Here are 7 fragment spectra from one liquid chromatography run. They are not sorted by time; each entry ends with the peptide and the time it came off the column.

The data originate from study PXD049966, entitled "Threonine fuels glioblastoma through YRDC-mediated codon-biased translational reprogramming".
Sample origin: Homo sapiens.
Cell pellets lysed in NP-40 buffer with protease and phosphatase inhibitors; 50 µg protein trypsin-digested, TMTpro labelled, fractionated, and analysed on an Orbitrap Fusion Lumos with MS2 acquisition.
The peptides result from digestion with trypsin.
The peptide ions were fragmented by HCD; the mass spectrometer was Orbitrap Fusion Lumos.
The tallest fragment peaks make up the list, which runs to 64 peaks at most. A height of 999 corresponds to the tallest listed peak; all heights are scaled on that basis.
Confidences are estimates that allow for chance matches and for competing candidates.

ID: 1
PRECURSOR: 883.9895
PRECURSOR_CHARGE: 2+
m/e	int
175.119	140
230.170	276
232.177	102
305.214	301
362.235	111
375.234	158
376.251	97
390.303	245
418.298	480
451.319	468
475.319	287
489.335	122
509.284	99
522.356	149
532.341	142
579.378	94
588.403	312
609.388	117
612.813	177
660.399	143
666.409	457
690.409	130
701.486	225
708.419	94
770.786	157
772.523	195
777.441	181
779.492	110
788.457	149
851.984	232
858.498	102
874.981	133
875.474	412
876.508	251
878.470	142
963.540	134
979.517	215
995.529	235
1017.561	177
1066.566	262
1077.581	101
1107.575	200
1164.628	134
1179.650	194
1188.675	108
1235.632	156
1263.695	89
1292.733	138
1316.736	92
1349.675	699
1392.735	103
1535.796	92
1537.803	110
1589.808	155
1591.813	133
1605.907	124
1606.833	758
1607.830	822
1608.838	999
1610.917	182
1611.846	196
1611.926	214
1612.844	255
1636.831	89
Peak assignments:
175.119	y1
375.234	y3
878.470	y8
979.517	y9
1107.575	y10
1235.632	y11
1349.675	y12
418.298	b1
532.341	b2
660.399	b3
788.457	b4
1017.561	b7
1164.628	b8
1263.695	b9
1392.735	b10
390.303	a1
874.981	p-H2O(2+)
875.474	p-NH3(2+)
305.214	tag ion
What it could be:
1) [TMTpro]-INQQTGAFVEISR (secure, 99%)
Eluted at 78.7 min

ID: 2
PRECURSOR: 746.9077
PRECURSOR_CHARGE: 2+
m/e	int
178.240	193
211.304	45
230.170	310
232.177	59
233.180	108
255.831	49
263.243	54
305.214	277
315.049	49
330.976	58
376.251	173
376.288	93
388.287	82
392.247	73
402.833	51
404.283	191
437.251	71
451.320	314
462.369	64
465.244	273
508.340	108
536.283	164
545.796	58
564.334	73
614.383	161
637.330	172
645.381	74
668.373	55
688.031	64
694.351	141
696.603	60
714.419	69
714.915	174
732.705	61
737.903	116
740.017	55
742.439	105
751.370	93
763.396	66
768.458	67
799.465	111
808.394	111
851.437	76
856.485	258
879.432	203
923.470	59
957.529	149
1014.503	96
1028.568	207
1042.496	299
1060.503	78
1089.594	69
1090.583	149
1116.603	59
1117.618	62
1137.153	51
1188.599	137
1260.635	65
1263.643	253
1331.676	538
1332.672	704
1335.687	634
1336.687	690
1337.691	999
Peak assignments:
451.320	y1
614.383	y2
742.439	y4
799.465	y5
856.485	y6
957.529	y7
1028.568	y8
465.244	b1
536.283	b2
637.330	b3
694.351	b4
751.370	b5
808.394	b6
879.432	b7
1042.496	b8
437.251	a1
851.437	a7
1014.503	a8
737.903	p-H2O(2+)
305.214	tag ion
What it could be:
1) [TMTpro]-C[Carbamidomethyl]ATGGGAYK[TMTpro] (secure, 99%)
Eluted at 42.2 min

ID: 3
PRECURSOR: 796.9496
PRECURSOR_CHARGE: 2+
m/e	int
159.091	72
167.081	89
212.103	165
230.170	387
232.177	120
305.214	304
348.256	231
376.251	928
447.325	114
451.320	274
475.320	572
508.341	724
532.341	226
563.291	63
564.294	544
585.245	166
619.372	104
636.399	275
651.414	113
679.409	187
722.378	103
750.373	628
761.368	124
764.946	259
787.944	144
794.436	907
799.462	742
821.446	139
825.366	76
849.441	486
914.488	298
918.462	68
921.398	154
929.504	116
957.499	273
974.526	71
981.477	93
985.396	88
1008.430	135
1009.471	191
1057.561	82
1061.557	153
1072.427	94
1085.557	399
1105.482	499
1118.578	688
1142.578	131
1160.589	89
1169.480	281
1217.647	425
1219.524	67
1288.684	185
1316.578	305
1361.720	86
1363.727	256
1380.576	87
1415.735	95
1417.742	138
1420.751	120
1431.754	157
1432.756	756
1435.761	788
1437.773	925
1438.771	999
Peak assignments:
451.320	y1
508.341	y2
636.399	y3
799.462	y4
914.488	y5
1061.557	y6
1118.578	y7
1217.647	y8
376.251	b1
475.320	b2
532.341	b3
679.409	b4
794.436	b5
957.499	b6
1085.557	b7
1142.578	b8
619.372	y3-NH3
348.256	a1
447.325	a2
651.414	a4
929.504	a6
1057.561	a7
787.944	p-H2O(2+)
305.214	tag ion
What it could be:
1) [TMTpro]-AVGFDYQGK[TMTpro] (secure, 99%)
Eluted at 73.8 min

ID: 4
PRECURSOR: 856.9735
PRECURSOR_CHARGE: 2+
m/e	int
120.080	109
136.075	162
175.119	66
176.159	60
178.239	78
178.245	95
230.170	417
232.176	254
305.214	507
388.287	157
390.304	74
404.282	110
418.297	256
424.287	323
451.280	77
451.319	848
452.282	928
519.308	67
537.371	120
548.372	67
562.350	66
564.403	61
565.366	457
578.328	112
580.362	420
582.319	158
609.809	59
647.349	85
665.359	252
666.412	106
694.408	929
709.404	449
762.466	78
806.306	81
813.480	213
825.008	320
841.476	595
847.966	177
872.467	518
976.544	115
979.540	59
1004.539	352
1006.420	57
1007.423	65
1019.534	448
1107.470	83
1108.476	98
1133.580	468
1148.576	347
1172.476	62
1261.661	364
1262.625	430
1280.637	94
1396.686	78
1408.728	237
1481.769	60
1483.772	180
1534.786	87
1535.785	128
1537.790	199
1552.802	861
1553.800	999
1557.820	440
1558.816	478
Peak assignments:
451.319	y1
580.362	y2
709.404	y3
872.467	y4
1019.534	y5
1148.576	y6
1261.661	y7
452.282	b1
565.366	b2
694.408	b3
841.476	b4
1004.539	b5
1133.580	b6
1262.625	b7
562.350	y2-H2O
424.287	a1
537.371	a2
666.412	a3
813.480	a4
976.544	a5
847.966	p-H2O(2+)
120.080	imm F
136.075	imm Y
305.214	tag ion
What it could be:
1) [TMTpro]-FLEFYEEK[TMTpro] (secure, 99%)
Eluted at 108.4 min

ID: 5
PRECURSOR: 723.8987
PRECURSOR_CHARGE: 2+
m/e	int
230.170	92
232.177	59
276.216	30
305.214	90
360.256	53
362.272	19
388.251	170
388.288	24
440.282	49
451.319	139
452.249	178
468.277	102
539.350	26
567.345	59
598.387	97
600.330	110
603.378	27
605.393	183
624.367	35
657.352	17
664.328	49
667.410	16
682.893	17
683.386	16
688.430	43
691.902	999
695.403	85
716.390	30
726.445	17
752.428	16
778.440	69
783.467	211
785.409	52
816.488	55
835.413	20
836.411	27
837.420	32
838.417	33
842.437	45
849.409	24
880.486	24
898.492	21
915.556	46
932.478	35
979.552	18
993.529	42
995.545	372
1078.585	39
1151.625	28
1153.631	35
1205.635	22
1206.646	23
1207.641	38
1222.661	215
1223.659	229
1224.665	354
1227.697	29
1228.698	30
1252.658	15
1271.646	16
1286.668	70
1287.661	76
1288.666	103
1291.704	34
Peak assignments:
451.319	y1
598.387	y2
726.445	y3
783.467	y4
898.492	y5
995.545	y6
452.249	b1
664.328	b3
849.409	b5
880.486	y5-H2O
600.330	b3-CH4SO
657.352	b4-CH4SO
785.409	b5-CH4SO
932.478	b6-CH4SO
691.902	p-CH4SO(2+)
305.214	tag ion
What it could be:
1) [TMTpro]-M[Oxidation]PDGQFK[TMTpro] (secure, 99%)
Eluted at 52.4 min

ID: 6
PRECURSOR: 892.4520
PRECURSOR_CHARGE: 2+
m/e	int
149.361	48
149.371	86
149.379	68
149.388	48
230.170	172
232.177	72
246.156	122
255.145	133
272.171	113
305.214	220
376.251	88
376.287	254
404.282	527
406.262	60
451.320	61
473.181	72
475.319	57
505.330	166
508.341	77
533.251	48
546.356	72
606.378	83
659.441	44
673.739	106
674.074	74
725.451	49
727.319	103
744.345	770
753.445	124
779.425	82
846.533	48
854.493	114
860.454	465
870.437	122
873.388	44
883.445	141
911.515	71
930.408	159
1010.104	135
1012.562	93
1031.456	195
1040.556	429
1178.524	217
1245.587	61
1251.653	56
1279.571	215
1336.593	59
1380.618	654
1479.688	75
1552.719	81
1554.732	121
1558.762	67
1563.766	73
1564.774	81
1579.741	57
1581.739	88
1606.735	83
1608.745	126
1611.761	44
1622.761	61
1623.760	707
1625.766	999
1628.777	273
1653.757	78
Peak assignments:
272.171	y2
533.251	y4
744.345	y6
873.388	y7
930.408	y8
1031.456	y9
1178.524	y10
1279.571	y11
1380.618	y12
404.282	b1
505.330	b2
606.378	b3
753.445	b4
854.493	b5
911.515	b6
1040.556	b7
1251.653	b9
255.145	y2-NH3
727.319	y6-NH3
376.287	a1
725.451	a4
1012.562	a7
883.445	p-H2O(2+)
473.181	int(PNTC[Carbamidomethyl])
305.214	tag ion
What it could be:
1) [TMTpro]-VTTFTGEPNTC[Carbamidomethyl]PR (secure, 99%)
Eluted at 62.7 min

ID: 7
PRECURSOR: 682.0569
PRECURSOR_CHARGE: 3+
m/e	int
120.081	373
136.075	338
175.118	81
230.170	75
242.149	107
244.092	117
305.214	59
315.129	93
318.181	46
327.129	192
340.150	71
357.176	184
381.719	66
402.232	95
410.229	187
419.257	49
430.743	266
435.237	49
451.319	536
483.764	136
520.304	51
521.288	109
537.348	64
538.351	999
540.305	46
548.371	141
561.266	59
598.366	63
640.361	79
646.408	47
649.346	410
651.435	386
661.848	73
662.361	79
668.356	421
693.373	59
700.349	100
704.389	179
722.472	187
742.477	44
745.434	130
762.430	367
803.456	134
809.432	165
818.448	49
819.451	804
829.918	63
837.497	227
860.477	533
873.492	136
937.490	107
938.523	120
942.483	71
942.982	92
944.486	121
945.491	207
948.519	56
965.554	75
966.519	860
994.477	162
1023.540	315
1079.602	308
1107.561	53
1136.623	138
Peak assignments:
451.319	y1
538.351	y2
651.435	y3
722.472	y4
837.497	y5
965.554	y6
419.257	b1
520.304	b2
649.346	b3
762.430	b4
819.451	b5
966.519	b6
1079.602	b7
938.523	a6
242.149	int(LQ)
244.092	int(QD)
315.129	int(QDA)
318.181	int(IGF)
357.176	int(LQD)
120.081	imm F
305.214	tag ion
What it could be:
1) [TMTpro]-NTEIGFLQDALSK[TMTpro] (secure, 99%)
Eluted at 114.2 min